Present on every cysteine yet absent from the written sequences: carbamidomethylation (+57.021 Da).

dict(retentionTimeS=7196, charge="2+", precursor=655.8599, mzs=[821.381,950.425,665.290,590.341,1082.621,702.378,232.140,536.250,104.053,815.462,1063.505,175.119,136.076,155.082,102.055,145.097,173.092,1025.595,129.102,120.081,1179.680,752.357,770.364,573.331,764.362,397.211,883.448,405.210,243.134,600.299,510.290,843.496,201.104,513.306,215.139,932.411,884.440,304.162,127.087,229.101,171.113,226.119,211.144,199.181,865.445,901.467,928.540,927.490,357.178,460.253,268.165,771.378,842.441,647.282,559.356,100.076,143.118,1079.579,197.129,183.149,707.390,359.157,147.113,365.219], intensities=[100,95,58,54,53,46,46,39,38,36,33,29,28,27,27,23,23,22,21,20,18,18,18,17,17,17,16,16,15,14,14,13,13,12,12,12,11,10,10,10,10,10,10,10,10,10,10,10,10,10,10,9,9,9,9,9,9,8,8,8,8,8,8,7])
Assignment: MPGPLLELLDGR, 0.99
Modifications: none | Formula: C58H99N15O17S | Precursor mass error: -0.9 ppm | Measured neutral mass: 1309.705 Da | Order not shown by the fragments: L9-D10
What each peak is: 175.12 (y1 +R), 232.14 (y2 +G), 460.25 (y4 +LD), 573.33 (y5 +L), 702.38 (y6 +E), 815.46 (y7 +L), 928.54 (y8 +L), 1025.60 (y9 +P), 513.31 (y9²⁺), 1082.62 (y10 +G), 1179.68 (y11 +P), 590.34 (y11²⁺), 229.10 (b2 +MP), 1079.58 (b10), 201.10 (a2), 268.17 (int(GPL)), 365.22 (int(PGPL)), 102.06 (imm(E)), 104.05 (imm(M))
Probable co-eluting peptide: ATADAGLSTLIEGVEMTER, charge 3, m/z 655.32; its peaks: 173.09 (b2), 304.16 (y2), 359.16 (b4), 405.21 (y3), 536.25 (y4), 600.30 (b7), 665.29 (y5), 764.36 (y6), 821.38 (y7), 901.47 (b10), 950.43 (y8), 1063.51 (y9)

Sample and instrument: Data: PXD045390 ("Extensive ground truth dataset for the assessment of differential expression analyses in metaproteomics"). The peptides result from digestion with trypsin. Spectra from Orbitrap Exploris 480, fragmentation method HCD.